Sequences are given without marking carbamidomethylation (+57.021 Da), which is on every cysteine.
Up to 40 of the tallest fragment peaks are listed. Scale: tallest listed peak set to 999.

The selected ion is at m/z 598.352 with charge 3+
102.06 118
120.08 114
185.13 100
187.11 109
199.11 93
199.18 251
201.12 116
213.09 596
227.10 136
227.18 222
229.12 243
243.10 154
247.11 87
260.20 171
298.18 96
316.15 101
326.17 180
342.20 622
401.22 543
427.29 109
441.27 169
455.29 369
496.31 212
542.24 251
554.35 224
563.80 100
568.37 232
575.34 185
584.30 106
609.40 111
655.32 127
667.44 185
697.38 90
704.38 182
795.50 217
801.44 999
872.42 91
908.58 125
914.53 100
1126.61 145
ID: LLDLLVPDIPESVEIK
Confidence: near certain
Other possibilities: none
Modified residues: none; Theoretical neutral mass: 1792.0234 Da; Backbone bonds with an ion: 10 of 15; Protein match: Anoctamin-7 (ANO7, Q6IWH7); Taxon: Homo sapiens; Observed mass: 1792.034 Da
Marked peaks:
y2+ 260.20
y5+ 575.34
y6+ 704.38
y7+ 801.44
y7++ 401.22
y8+ 914.53
y10+ 1126.61
y10++ 563.80
b2+ 227.18
b3+ 342.20
b4+ 455.29
b5+ 568.37
b6+ 667.44
a2+ 199.18
a4+ 427.29
internal SV 187.11
internal PE-CO 199.11
internal LD-CO 201.12
internal PD 213.09
internal PE 227.10
internal LD 229.12
internal PDI 326.17
internal DLLV 441.27
internal PESVE 542.24
E immonium 102.06

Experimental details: Species of origin: Homo sapiens. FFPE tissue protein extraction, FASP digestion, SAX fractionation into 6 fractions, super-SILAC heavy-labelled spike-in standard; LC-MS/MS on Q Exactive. Sample conditions: material: prostate tissue, FFPE radical prostatectomy; extract: whole cell protein extract, FASP digest; method: super-SILAC spike-in, SAX fractionation, Q Exactive. Enzyme used for proteolysis: trypsin. Precursors were fragmented using HCD.